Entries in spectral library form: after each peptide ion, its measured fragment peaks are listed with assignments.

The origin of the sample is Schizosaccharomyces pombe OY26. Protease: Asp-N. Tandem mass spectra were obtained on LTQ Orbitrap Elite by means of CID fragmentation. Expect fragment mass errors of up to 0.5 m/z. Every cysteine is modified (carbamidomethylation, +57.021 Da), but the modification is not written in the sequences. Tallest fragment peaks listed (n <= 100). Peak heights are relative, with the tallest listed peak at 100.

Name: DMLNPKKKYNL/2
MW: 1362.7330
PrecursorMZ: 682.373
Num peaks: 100
218.98 16 a2
228.04 6
246.10 5 y2
247.00 23 b2
346.07 4
354.28 5
360.09 10 b3
389.42 5
409.29 5 y3
429.50 5
437.76 12
445.90 18 y7²⁺
471.70 7
474.15 4 b4
478.29 5
485.44 6
494.19 21
502.79 19 y8²⁺
517.13 5
535.28 6
537.32 17 y4
541.96 7
550.74 22
551.44 6
559.05 7
559.94 38
568.58 19
595.27 4
599.71 8
608.03 5
608.75 16
615.61 6
616.92 74 b10²⁺
624.30 11
624.97 65 y10²⁺
625.92 100
627.25 7
629.29 9
630.46 6
631.94 5
634.44 4
642.84 7
645.84 13
647.17 5
648.37 9 y5-NH3
650.03 5
651.21 9
653.32 7
654.99 6
656.15 9
709.80 5
720.51 13
725.42 5
728.07 7
731.93 10
734.83 43
736.23 4
741.13 6
742.35 15
743.59 5
744.93 11
746.72 6
749.14 22
750.00 5
759.48 13
760.41 8
764.82 8
776.51 4 y6-NH3
777.45 7
783.62 4
788.06 7
793.38 7 y6
794.54 7
796.07 9
802.45 4
804.76 4
806.33 4
811.35 6
827.52 13 b7
828.55 8 b7 M+1
854.46 4
855.58 6
856.51 8
857.48 8
872.45 10
873.49 29 y7-NH3
874.47 16 y7-NH3 M+1
890.52 74 y7
891.53 36 y7 M+1
955.50 14 b8
956.54 6 b8 M+1
969.51 4
970.58 5
988.08 9
1004.58 20 y8
1005.49 9 y8 M+1
1100.42 4
1101.47 5 b9-NH3
1118.56 9 b9
1119.63 4 b9 M+1
Assignment confidence: confident

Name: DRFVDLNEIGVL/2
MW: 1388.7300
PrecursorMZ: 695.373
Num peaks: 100
225.26 1
231.33 2
244.00 2
270.26 1
288.19 3 y3
357.31 2
371.30 2
401.41 4 y4
490.63 2
495.33 3
506.84 2
513.15 2
514.28 2
515.74 3
516.89 2
518.26 14 b4
519.41 2 b4 M+1
522.15 2
523.72 5
529.00 2
530.27 4 y5
537.75 2
541.58 2
543.13 2
551.94 4
556.48 3
557.82 2
562.56 3
564.22 3
565.14 6
566.32 7
570.36 2
571.58 16
572.51 3
573.31 24
576.65 1
579.04 3
580.38 38 b10²⁺
585.34 1
593.32 2
598.10 1
605.76 2
607.42 14
611.71 2
612.58 7
615.82 25
616.61 6
620.80 12 b11-H2O²⁺
621.61 25
629.93 100 b11²⁺
631.24 1
633.65 8
644.32 6 y6
646.36 1
647.21 2
651.15 6
669.07 1
718.45 1
724.56 1
735.51 1
741.49 2
746.37 15 b6
747.61 1
757.62 1
765.84 2
787.08 1
789.46 5
803.85 1
811.15 1
818.53 2
821.84 2
824.36 2
840.38 1
844.05 2
860.49 6 b7
861.36 2 b7 M+1
862.08 2
863.00 4
872.59 4 y8
902.51 3
903.71 2
971.52 3
987.27 2
989.43 17 b8
990.62 3 b8 M+1
1012.47 2
1013.50 1
1031.50 1
1043.47 2
1046.51 2
1060.65 2
1085.47 1
1102.51 15 b9
1103.49 9 b9 M+1
1145.56 5
1146.55 2
1159.55 30 b10
1160.68 6 b10 M+1
1258.73 2 b11
1259.80 2 b11 M+1
Assignment confidence: confident